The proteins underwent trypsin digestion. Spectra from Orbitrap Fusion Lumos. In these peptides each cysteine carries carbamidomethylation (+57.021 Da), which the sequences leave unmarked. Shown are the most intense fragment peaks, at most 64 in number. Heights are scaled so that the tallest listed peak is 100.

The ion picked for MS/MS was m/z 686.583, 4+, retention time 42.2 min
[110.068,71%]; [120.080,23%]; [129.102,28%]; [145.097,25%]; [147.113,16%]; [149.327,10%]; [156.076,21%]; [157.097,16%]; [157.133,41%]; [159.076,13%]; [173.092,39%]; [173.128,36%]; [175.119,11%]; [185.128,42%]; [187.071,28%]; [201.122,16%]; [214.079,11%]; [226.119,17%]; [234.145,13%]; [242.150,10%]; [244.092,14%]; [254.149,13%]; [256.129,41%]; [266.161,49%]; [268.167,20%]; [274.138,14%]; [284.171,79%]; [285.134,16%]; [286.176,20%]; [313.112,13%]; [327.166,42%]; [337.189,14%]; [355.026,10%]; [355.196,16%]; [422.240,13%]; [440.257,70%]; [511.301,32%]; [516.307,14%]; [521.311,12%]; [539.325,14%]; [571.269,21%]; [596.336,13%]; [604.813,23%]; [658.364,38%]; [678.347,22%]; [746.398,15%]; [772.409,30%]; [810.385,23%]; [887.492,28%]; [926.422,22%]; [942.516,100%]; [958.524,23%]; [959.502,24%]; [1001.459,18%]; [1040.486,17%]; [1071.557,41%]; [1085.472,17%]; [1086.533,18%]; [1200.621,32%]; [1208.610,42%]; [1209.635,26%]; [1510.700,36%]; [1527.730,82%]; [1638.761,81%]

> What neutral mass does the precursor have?
2742.303 Da, from (m/z − 1.00728) × 4.

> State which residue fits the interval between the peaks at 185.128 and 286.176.
Between the peaks lies a gap of 101.048, matching threonine (T), for which the residue mass is 101.048.

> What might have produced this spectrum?
IATATVGEGSSNQGDFHEGLNFAGVHK
Match confidence: 0.99
Close rivals: none in contention

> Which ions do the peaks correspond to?
147.113 y1 | 284.171 y2 | 440.257 y4 | 511.301 y5 | 658.364 y6 | 772.409 y7 | 942.516 y9 | 1071.557 y10 | 1208.610 y11 | 604.813 y11^2+ | 678.347 y12^2+ | 1527.730 y14 | 185.128 b2 | 286.176 b3 | 129.102 y1-H2O | 266.161 y2-H2O | 1510.700 y14-NH3 | 1638.761 y15-NH3 | 1085.472 y21-NH3^2+ | 268.167 b3-H2O | 539.325 b6-H2O | 596.336 b7-H2O | 157.133 a2 | 145.097 internal AT-CO | 157.097 internal VG | 159.076 internal GE-CO | 173.092 internal AT | 173.128 internal TV-CO | 187.071 internal GE | 201.122 internal TV | 244.092 internal GEG | 256.129 internal TAT-H2O | 274.138 internal TAT | 285.134 internal FH | 120.080 F immonium

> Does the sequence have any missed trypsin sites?
No missed sites.

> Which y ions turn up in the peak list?
y1, y2, y4, y5, y6, y7, y9, y10, y11, y12 and y14.

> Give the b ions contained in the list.
b2 and b3.

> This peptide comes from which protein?
2-oxoisovalerate dehydrogenase subunit alpha (TMSFP482_14410, A0A5S9C492), residues 144 to 170; number of other genes with the same peptide: 6.